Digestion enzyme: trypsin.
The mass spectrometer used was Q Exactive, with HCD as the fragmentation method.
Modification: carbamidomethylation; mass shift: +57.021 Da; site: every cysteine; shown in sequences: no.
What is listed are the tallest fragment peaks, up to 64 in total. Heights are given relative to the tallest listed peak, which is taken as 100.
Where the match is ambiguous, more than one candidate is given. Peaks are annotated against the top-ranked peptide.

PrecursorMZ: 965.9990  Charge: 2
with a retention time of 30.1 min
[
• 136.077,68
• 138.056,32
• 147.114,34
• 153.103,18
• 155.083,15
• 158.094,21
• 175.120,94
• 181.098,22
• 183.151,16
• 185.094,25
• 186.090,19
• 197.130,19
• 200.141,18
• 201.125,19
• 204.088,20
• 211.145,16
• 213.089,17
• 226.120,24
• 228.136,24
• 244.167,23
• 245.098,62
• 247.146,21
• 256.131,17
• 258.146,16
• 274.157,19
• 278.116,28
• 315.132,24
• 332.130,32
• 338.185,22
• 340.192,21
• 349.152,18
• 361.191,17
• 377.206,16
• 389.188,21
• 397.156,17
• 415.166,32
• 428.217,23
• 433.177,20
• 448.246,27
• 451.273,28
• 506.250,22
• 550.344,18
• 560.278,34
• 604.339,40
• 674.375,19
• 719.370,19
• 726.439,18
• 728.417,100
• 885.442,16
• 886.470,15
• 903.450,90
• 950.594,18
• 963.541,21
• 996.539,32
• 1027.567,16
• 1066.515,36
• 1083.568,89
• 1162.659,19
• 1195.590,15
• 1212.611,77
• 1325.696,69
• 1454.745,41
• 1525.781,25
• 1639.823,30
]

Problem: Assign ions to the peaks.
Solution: 175.120: y1 +R | 338.185: y2 +Y | 451.273: y3 +L | 550.344: y4 +V | 996.539: y8 | 1083.568: y9 +S | 1212.611: y10 +E | 1325.696: y11 +L | 1454.745: y12 +E | 1525.781: y13 +A | 1639.823: y14 +N | 158.094: y1-NH3 | 1195.590: y10-NH3 | 274.157: b2-H2O | 389.188: b3-NH3 | 315.132: int(NAE) | 349.152: int(YNA) | 428.217: int(NAEL) | 136.077: Imm-Y

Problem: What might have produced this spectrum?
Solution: KYNAELESGNQFVLYR
Confidence in the match: 99%
Likely co-fragmented peptide: SVPM[+15.9949]STVFYPSDGVATEK [z=2] - 147.114: y1 | 377.206: y3 | 448.246: y4 | 604.339: y6 | 903.450: y9 | 1066.515: y10